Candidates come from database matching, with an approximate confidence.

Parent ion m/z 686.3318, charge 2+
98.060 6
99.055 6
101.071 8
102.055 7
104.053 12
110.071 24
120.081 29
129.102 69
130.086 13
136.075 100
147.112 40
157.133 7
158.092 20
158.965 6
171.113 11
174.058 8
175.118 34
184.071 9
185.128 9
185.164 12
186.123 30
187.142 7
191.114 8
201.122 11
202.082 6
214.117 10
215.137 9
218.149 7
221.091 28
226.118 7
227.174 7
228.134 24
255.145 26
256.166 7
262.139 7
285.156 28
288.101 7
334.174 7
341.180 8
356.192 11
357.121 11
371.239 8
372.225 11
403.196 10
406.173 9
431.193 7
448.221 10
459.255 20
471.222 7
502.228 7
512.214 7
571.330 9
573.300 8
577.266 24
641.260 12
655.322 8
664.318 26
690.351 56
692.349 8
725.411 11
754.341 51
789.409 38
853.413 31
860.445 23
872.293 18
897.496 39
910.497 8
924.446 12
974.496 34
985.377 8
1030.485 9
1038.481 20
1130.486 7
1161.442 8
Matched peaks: 147.112 y1 +K, 512.214 y4 +M[Oxidation]AM[Oxidation], 641.260 y5 +E, 754.341 y6 +I, 853.413 y7 +V, 924.446 y8 +A, 1038.481 y9 +N, 221.091 b2 +YG, 334.174 b3 +I, 448.221 b4 +N, 860.445 b8, 129.102 y1-H2O, 130.086 y1-NH3, 577.266 y5-CH4SO, 789.409 y7-CH4SO, 974.496 y9-CH4SO, 431.193 b4-NH3, 502.228 b5-NH3, 285.156 GIN internal, 356.192 GINA internal, 102.055 immonium E, 104.053 immonium M, 136.075 immonium Y
Match: YGINAVIEM[Oxidation]AM[Oxidation]K
Conf.: 90%
Could also be: none
Formula: C59H98N14O19S2 | Monoisotopic mass: 1370.6574 Da | Share of listed intensity explained: 47% | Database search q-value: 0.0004 | Protein match: Arginase (CAR1, P00812) | Protein positions: 228-239 | Measured neutral mass: 1370.649 Da | Residues whose order the peaks leave open: Y1-G2, M9-M11

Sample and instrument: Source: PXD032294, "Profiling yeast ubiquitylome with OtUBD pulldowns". Material from Saccharomyces cerevisiae was analysed. Sample details: material: whole cell lysate, affinity pulldown eluate; medium: YPD; time: mid-exponential phase. The proteins had been digested by trypsin. The peptides were measured on Q Exactive.